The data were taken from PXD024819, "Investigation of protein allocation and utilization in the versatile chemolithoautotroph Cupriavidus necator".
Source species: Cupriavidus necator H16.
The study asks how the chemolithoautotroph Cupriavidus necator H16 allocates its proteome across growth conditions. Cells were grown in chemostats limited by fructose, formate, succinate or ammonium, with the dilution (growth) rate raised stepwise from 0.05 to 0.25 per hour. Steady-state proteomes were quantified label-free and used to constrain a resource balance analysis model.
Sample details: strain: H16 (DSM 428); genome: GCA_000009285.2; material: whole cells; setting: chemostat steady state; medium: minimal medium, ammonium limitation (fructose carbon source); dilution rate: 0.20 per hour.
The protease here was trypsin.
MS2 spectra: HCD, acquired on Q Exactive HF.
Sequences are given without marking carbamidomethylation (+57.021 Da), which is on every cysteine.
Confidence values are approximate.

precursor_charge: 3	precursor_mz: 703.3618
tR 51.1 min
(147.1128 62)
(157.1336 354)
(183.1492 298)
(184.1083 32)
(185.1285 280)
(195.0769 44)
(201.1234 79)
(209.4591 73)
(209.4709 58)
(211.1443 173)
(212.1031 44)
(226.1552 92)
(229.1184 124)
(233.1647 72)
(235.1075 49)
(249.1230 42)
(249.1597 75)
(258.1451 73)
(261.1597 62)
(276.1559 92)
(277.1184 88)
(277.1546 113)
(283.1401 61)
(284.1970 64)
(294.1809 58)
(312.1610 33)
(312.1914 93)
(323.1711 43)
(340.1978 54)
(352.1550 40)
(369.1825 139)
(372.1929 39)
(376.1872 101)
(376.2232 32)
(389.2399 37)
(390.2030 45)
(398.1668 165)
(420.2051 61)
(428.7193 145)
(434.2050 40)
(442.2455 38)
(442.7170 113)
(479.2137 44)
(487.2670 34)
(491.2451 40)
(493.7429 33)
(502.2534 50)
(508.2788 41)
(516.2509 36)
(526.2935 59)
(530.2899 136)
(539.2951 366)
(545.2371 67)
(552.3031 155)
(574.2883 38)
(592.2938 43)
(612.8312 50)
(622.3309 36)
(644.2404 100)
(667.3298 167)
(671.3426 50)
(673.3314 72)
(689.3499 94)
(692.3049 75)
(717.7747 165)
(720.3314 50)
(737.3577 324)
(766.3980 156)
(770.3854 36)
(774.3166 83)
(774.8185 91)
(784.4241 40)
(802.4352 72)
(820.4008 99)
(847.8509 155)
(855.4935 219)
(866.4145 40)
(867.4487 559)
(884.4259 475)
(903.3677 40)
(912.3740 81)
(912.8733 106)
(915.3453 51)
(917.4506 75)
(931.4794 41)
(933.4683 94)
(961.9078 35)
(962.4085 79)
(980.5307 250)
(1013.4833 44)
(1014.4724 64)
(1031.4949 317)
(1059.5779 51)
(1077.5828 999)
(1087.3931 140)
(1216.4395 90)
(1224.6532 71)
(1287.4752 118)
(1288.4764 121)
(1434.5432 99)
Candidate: NPKPGQDFFPLTVDYIEK - very high
Modifications: none; Chemical formula: C99H146N22O29; Calculated monoisotopic mass: 2107.0626 Da; Mass error: +0.5 ppm; Matched intensity: 60%; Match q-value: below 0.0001; Source protein: Polyribonucleotide nucleotidyltransferase (pnp, Q0KCT4); Taxon: Cupriavidus necator
Peak identities: y1+ 147.1128; internal PL-CO 183.1492; a2+ 184.1083; b2-NH3+ 195.0769; internal TV 201.1234; internal PL 211.1443; b2+ 212.1031; internal PK 226.1552; internal YI-CO 249.1597; y2-H2O+ 258.1451; y2+ 276.1559; internal YI 277.1546; internal PGQ 283.1401; internal PLT-H2O 294.1809; internal PLT 312.1914; b3-NH3+ 323.1711; b3+ 340.1978; b7++ 369.1825; y3+ 389.2399; internal PGQD 398.1668; b8-NH3++ 434.2050; b8++ 442.7170; internal TVDY 479.2137; b9++ 516.2509; y9-H2O++ 530.2899; y9++ 539.2951; internal PGQDF 545.2371; y4+ 552.3031; y10++ 612.8312; b6+ 622.3309; y5+ 667.3298; internal PLTVDY 689.3499; internal PGQDFF 692.3049; b7-NH3+ 720.3314; b7+ 737.3577; y6+ 766.3980; b14-NH3++ 770.3854; b8-H2O+ 866.4145; y7+ 867.4487; b8+ 884.4259; y8+ 980.5307; b9-H2O+ 1013.4833; b9-NH3+ 1014.4724; b9+ 1031.4949; y9-H2O+ 1059.5779; y9+ 1077.5828; y10+ 1224.6532